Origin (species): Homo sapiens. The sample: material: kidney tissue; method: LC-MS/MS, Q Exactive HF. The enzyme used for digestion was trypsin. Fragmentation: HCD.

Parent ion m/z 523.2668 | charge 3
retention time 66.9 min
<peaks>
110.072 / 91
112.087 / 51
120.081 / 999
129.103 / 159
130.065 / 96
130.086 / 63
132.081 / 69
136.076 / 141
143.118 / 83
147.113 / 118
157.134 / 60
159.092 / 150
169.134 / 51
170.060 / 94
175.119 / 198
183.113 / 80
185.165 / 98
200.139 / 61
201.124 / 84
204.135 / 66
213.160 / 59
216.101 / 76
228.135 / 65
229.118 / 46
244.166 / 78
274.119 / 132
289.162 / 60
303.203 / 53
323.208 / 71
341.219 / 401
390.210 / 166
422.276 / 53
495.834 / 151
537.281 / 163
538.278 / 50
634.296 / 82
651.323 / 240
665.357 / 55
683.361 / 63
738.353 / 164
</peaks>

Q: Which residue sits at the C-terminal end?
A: Arginine (R)

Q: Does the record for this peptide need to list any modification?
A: The answer is no.

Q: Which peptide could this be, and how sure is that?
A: QVLVENFSNFTNR
Est. probability: 0.99

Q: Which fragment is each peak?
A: imm F at 120.081, b3 at 341.219, y5 at 651.323, y1 at 175.119, y3 at 390.210, y6 at 738.353, y4 at 537.281, int VL-CO at 185.165, int VE-CO at 201.124, y5-NH3 at 634.296, b3-H2O at 323.208, b2 at 228.135, a2 at 200.139, y2 at 289.162, int VL at 213.160, b6-H2O at 665.357, b4-H2O at 422.276, imm R-NH3 at 112.087, int VE at 229.118

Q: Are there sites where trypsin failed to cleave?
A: The peptide contains none.

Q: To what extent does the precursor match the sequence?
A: Compared with the calculated m/z (523.2670), the error amounts to -0.3 ppm.